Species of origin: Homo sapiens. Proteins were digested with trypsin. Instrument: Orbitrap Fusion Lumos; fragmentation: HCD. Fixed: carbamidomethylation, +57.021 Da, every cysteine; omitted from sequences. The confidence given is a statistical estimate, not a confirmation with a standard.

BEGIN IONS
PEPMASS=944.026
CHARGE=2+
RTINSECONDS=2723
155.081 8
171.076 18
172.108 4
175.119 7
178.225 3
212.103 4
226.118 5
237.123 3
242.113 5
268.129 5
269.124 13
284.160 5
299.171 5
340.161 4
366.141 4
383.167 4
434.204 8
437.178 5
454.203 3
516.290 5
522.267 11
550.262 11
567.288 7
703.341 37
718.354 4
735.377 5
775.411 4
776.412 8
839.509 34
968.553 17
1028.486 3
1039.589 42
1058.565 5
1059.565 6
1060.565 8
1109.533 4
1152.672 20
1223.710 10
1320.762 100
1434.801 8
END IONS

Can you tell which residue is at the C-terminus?
Residue: arginine (R).

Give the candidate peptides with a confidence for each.
1) IAGGPGNPALAEPLIQNVR (confidence 99%)

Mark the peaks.
int. GP = 155.081, y1 = 175.119, int. NP = 212.103, int. PGN = 269.124, b4 = 299.171, int. GNPA = 340.161, y4 = 516.290, b7-NH3 = 550.262, b7 = 567.288, b9-NH3 = 718.354, b9 = 735.377, y7 = 839.509, y8 = 968.553, y9 = 1039.589, y10 = 1152.672, y11 = 1223.710, y12 = 1320.762, y13 = 1434.801

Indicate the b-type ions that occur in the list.
b4, b7 and b9.

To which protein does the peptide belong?
Carbamoyl-phosphate synthase [ammonia], mitochondrial (CPS1, P31327), residues 261 to 279.

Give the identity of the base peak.
m/z 1320.762 corresponds to y12, i.e. the last 12 residues (PALAEPLIQNVR), charge 1+.

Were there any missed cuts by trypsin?
Zero.